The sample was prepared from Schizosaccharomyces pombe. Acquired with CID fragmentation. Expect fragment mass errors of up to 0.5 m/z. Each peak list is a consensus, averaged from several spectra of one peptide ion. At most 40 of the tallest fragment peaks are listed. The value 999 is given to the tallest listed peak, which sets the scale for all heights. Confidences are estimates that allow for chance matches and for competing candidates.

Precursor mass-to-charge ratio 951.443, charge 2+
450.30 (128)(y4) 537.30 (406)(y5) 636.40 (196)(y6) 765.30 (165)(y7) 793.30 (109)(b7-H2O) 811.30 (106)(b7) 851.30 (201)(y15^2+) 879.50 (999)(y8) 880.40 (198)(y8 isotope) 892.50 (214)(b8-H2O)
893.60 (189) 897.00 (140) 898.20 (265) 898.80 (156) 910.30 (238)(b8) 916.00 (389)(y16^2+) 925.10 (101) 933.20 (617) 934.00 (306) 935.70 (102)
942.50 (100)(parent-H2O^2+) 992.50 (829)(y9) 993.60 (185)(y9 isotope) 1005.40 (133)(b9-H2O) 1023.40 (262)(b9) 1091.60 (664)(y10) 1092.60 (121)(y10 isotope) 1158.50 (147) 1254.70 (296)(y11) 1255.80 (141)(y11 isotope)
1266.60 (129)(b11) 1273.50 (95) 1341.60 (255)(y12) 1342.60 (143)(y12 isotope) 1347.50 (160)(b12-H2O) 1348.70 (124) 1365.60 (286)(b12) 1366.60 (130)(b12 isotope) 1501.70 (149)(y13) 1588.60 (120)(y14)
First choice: AELSC[Carbamidomethyl]SYVINEVSTSDK (confident)
PTMs: carbamidomethylation on C5 | Calculated monoisotopic mass: 1900.8724 Da | Explained intensity: 77% | Cleavages seen: 13 of 16 | Protein: Uncharacterized WD repeat-containing protein C63.06 (SPCC63.06, Q9Y7T2) | Position in protein: 247-263 | Protein's organism: Schizosaccharomyces pombe